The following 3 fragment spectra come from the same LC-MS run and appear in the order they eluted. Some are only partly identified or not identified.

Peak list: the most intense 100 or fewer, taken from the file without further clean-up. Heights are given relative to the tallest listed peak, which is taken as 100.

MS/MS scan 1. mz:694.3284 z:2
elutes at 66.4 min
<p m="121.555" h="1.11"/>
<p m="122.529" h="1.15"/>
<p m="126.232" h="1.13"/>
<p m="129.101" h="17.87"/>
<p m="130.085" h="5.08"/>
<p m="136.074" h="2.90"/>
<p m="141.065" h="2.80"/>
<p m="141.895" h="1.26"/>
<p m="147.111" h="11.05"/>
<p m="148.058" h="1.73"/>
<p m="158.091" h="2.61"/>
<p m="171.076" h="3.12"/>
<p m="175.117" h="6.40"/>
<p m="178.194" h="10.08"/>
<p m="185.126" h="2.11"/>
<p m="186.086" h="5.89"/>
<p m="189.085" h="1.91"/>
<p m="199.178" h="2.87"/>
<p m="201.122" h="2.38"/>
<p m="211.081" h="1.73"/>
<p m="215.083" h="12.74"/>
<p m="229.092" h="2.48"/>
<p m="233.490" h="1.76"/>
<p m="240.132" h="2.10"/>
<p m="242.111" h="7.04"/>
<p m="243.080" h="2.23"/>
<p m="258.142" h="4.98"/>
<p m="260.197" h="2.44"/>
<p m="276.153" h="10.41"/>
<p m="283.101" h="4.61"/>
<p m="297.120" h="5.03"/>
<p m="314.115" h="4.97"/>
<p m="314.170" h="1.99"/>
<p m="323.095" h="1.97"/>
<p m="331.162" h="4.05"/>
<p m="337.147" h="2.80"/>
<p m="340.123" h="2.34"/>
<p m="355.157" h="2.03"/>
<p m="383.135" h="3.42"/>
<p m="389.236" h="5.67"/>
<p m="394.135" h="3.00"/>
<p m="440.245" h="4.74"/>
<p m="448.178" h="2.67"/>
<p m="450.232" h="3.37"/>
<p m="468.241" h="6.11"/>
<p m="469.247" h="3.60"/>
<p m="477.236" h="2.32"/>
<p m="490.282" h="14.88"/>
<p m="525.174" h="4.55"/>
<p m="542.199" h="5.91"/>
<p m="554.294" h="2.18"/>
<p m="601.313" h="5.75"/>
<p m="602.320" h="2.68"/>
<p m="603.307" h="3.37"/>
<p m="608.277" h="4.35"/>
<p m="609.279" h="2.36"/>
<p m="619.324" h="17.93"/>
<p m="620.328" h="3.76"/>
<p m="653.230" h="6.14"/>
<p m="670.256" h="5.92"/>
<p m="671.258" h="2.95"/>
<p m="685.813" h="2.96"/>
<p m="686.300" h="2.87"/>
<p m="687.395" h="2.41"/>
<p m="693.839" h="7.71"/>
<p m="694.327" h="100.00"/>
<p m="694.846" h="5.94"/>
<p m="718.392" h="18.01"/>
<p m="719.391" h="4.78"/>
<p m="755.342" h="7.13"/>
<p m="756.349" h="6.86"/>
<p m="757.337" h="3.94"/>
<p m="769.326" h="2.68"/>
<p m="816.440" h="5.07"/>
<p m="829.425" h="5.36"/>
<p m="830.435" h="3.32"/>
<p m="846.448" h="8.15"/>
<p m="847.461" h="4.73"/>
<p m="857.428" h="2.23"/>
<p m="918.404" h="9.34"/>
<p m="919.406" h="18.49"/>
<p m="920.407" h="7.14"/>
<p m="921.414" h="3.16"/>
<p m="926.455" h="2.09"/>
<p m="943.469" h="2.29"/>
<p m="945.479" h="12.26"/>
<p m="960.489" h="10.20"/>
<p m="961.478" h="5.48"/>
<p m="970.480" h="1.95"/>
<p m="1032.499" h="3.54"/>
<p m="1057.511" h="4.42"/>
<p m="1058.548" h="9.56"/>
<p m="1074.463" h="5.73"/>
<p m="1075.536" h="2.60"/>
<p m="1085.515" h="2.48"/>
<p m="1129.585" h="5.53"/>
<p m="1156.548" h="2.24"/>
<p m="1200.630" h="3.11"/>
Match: C(pyrocam)VANNQVETLEK
How sure: moderate
Precursor neutral mass: 1386.642 Da
Labelled peaks: 129.101 = y1-H2O, 130.085 = y1-NH3, 147.111 = y1, 158.091 = internal AN-CO, 186.086 = internal AN, 215.083 = a2, 229.092 = internal NN, 243.080 = b2, 258.142 = y2-H2O, 276.153 = y2, 314.115 = b3, 389.236 = y3, 490.282 = y4, 525.174 = b5-NH3, 542.199 = b5, 601.313 = y5-H2O, 602.320 = y5-H2O iso1, 619.324 = y5, 620.328 = y5 iso1, 653.230 = b6-NH3, 670.256 = b6, 671.258 = b6 iso1, 685.813 = p-NH3++, 694.327 = p++, 718.392 = y6, 719.391 = y6 iso1, 769.326 = b7, 829.425 = y7-NH3, 830.435 = y7-NH3 iso1, 846.448 = y7, 943.469 = y8-NH3, 960.489 = y8, 1057.511 = y9-NH3

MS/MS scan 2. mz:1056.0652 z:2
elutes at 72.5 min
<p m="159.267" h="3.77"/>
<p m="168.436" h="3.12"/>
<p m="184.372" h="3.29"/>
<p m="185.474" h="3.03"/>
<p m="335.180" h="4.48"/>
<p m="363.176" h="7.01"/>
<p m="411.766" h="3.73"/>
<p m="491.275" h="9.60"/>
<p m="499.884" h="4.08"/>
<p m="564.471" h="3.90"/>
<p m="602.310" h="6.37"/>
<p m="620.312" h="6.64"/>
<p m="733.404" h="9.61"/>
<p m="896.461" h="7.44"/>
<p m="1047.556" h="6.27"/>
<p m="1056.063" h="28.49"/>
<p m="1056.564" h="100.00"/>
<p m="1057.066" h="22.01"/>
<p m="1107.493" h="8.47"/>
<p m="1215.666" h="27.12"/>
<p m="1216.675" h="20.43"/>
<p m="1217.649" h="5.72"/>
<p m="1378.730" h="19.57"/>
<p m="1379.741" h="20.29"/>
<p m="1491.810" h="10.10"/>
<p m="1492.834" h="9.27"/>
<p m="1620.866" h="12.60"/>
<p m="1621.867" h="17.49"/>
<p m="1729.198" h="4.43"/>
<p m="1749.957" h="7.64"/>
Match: AGPHKEIYPYVIQELRPT
How sure: high
Mass error: -2.5 ppm
Share of listed intensity explained: 54%
From protein: Cytochrome c oxidase subunit 5A, mitochondrial (COX5A, P20674)
Precursor neutral mass: 2110.116 Da
Order not shown by the fragments: A1-H4, P9-T18
Labelled peaks: 335.180 = a4, 363.176 = b4, 491.275 = b5, 602.310 = b6-H2O, 620.312 = b6, 733.404 = b7, 896.461 = b8, 1047.556 = p-NH3++, 1056.063 = p++, 1215.666 = y10, 1216.675 = y10 iso1, 1378.730 = y11, 1379.741 = y11 iso1, 1491.810 = y12, 1620.866 = y13, 1621.867 = y13 iso1

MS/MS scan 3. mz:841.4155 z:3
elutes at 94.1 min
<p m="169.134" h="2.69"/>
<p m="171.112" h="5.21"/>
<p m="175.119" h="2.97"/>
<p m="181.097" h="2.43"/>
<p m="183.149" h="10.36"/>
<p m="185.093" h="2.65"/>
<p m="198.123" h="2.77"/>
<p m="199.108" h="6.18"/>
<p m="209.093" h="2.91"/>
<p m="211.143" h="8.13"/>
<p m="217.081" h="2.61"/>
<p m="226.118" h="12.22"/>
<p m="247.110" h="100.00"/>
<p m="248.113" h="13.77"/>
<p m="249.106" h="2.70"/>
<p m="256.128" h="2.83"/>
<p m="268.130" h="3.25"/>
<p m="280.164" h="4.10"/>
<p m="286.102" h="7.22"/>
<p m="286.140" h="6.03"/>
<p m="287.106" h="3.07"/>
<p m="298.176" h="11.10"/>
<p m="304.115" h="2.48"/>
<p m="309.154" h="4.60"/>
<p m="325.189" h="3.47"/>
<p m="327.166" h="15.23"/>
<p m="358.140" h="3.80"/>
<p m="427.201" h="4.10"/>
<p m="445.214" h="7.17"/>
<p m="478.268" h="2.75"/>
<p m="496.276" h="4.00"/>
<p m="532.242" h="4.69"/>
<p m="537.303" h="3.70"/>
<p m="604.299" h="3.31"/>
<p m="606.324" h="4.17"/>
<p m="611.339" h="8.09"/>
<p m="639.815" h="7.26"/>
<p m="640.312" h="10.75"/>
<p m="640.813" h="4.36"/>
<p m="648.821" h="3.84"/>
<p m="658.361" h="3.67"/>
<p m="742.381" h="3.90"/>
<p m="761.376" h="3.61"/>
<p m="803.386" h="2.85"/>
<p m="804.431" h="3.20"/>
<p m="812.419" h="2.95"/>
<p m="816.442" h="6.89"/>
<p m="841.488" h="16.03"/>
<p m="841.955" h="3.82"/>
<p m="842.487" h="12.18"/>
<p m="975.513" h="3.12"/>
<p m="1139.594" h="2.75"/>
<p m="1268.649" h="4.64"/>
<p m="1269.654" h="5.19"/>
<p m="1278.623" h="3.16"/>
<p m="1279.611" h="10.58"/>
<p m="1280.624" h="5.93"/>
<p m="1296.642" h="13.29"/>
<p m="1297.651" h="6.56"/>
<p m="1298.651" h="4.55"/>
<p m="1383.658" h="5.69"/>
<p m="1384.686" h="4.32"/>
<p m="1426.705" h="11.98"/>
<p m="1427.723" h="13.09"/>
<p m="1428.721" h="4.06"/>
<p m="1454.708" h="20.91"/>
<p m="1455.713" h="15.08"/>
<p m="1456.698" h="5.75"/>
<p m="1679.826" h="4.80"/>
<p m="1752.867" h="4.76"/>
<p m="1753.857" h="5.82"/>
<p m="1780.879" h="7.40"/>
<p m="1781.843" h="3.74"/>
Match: SAPLYQRPGYYSAPQTPLSPTPM
How sure: high
Mass error: -2.6 ppm
Share of listed intensity explained: 75%
From protein: Bestrophin-1 (BEST1, O76090)
Precursor neutral mass: 2521.225 Da
Order not shown by the fragments: S1-P3, L4-R7, P8-Y11, P14-Q15, P17-L18, P20-T21, P22-M23
Labelled peaks: 171.112 = internal TP-CO, 181.097 = internal TP-H2O, 183.149 = internal PL-CO, 185.093 = internal SP, 198.123 = internal PQ-CO, 199.108 = internal TP, 211.143 = internal PL, 226.118 = internal PQ, 247.110 = y2, 248.113 = y2 iso1, 256.128 = b3, 268.130 = internal SPT-H2O, 280.164 = internal PLS-H2O, 286.140 = internal SPT, 298.176 = internal PLS, 309.154 = internal PQT-H2O, 327.166 = internal PQT, 427.201 = y4-H2O, 445.214 = y4, 496.276 = internal PLSPT, 532.242 = y5, 537.303 = internal PQTPL, 639.815 = b11-H2O++, 640.312 = b11-NH3++, 640.813 = b11-NH3++ iso1, 648.821 = b11++, 742.381 = y7, 816.442 = b7, 1139.594 = y11, 1268.649 = a11, 1269.654 = a11 iso1, 1278.623 = b11-H2O, 1279.611 = b11-NH3, 1280.624 = b11-NH3 iso1, 1296.642 = b11, 1297.651 = b11 iso1, 1298.651 = b11 iso2, 1383.658 = b12, 1426.705 = a13, 1454.708 = b13, 1455.713 = b13 iso1, 1679.826 = b15, 1752.867 = a16, 1753.857 = a16 iso1, 1780.879 = b16

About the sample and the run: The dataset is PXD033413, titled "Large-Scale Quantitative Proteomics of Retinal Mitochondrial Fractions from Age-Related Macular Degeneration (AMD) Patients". This one is from Homo sapiens. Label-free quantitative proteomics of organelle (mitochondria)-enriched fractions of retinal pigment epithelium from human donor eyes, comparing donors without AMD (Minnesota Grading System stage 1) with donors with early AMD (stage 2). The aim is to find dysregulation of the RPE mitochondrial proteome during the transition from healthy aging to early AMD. Experimental condition: material: retinal pigment epithelium, organelle-enriched fraction; clinical group: no AMD (Minnesota Grading System stage 1). The protein sample was treated with trypsin for digestion. Instrument for these spectra: Orbitrap Fusion Lumos.